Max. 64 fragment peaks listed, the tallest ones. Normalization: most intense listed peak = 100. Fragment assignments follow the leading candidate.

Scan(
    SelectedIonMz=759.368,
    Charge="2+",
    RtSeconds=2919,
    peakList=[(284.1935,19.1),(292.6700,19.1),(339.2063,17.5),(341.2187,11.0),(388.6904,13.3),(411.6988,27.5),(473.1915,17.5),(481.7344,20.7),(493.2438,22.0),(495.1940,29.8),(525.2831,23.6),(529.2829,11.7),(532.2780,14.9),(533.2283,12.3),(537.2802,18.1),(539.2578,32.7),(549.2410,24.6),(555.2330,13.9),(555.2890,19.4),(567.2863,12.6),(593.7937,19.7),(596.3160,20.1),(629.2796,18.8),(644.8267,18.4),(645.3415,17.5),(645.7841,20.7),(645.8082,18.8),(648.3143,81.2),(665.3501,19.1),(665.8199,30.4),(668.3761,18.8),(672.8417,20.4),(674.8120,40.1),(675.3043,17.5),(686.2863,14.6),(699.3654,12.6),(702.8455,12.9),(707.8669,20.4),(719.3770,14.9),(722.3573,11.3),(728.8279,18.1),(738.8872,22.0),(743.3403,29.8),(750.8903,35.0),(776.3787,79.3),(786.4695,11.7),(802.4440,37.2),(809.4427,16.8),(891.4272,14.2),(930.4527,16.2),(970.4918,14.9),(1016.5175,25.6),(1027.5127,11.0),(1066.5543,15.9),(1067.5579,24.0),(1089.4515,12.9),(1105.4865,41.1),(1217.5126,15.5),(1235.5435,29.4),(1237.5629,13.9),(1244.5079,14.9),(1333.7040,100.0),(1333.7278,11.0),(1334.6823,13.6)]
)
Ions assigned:
648.3143 → y_5
776.3787 → y_6
1105.4865 → y_9
549.2410 → y_4
284.1935 → b_3
1217.5126 → y_10-17
388.6904 → y_6(2+)
Peptide: AVIEDDVQVENMR
How sure: 90%
Elemental formula: C62H104N18O24S
Monoisotopic mass: 1516.7192 Da
Share of listed intensity explained: 19%
Taxon: Flavobacterium johnsoniae
Observed mass: 1516.721 Da
Order taken from the database: A1-I3, D5-V7, E10-R13

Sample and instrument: The origin of the sample is Flavobacterium johnsoniae. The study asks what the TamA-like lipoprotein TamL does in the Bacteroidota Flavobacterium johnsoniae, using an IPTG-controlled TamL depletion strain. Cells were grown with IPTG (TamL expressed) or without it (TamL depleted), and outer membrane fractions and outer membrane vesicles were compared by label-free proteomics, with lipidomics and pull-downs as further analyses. The peptides result from digestion with trypsin. Measurements were performed with timsTOF Pro as the instrument.